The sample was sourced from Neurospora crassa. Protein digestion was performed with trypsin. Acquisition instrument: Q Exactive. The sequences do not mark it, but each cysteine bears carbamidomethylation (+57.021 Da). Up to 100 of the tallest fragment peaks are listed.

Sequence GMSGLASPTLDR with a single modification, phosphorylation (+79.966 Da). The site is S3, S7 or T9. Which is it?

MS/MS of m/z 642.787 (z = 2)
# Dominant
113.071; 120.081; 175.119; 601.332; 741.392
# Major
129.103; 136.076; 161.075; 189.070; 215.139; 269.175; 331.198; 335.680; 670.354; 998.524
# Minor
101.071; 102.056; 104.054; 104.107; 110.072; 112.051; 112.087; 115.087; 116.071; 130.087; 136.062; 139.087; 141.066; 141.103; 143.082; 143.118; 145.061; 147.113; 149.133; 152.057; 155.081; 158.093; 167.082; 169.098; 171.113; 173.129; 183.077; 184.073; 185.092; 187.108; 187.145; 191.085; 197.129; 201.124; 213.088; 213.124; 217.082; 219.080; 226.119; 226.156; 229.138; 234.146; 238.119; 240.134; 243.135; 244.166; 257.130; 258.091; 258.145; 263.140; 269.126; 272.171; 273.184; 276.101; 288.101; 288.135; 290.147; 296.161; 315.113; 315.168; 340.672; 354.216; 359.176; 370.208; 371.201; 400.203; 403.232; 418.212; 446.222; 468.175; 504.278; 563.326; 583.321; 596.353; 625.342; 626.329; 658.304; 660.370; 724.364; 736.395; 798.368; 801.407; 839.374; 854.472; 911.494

There is a fit between y4 at 504.278 and y5 at 601.332 and S7, and none between y4 at 504.278 and y5 at 601.332 and T9. S7 fits b3 at 276.101 and y7 at 839.374; the alternative, S3, fails to. The modification sits at S7, so the peptide is GMSGLAS[Phospho]PTLDR.

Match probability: 99%
Peak labels: y7-H3PO4 741.39 | y1 175.12 | y5 601.33 | a2 161.08 | y6-H3PO4 670.35 | y10-H3PO4 998.52 | b2 189.07 | y6-H3PO4++ 335.68 | y7-H3PO4++ 371.20 | y9-H3PO4 911.49 | imm M 104.05 | int. SGL 258.15 | y2 290.15 | b4-H2O 315.11 | int. SGL-H2O 240.13 | y5-H2O 583.32 | y8-H3PO4 854.47 | y1-NH3 158.09 | b3-H2O 258.09 | y4 504.28 | y3 403.23 | imm R-NH3 112.09 | b3 276.10 | y7 839.37